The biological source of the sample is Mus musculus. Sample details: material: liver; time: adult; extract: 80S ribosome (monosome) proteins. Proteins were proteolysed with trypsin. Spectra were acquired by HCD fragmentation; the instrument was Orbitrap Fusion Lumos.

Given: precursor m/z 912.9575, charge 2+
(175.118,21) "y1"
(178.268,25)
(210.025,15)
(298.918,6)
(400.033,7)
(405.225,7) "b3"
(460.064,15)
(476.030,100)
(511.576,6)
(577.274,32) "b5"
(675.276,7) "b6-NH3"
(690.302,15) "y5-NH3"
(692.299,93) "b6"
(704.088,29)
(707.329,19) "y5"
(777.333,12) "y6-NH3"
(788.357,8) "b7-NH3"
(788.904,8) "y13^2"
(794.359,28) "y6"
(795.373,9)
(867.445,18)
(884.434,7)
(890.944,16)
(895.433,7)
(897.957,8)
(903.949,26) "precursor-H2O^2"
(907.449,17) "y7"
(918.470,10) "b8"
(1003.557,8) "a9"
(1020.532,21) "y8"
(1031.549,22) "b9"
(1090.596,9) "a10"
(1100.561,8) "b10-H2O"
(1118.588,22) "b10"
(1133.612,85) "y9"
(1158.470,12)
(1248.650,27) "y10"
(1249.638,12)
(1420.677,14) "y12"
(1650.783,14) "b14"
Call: FTRGDDILLSPC[Carbamidomethyl]FQR
Probability: 0.99
Alternatives: none in contention
Formula: C80H125N23O24S; Monoisotopic mass: 1823.8989 Da; Explained intensity: 65%; Backbone bonds with an ion: 9 of 14; Protein match: L-gulonolactone oxidase (Gulo, P58710); Residues: 343-357; Species: Mus musculus